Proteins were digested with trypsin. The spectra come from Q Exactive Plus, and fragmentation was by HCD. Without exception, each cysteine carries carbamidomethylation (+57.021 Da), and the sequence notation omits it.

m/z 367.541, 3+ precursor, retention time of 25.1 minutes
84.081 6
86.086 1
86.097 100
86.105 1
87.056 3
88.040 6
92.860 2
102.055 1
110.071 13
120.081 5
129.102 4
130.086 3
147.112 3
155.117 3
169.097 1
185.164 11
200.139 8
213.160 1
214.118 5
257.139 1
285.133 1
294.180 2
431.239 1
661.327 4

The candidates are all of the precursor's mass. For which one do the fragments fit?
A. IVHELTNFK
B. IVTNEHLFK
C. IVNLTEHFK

It is C, IVNLTEHFK.

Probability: 99%
Identified fragments: Imm-K-NH3 at 84.081, Imm-L/I at 86.097, Imm-N at 87.056, Imm-E at 102.055, Imm-H at 110.071, Imm-F at 120.081, y(1)-H2O at 129.102, y(1)-NH3 at 130.086, y(1) at 147.112, a(2) at 185.164, b(2) at 213.160, internal VN at 214.118, internal HF-CO at 257.139, internal HF at 285.133, y(2) at 294.180, y(3) at 431.239, y(5) at 661.327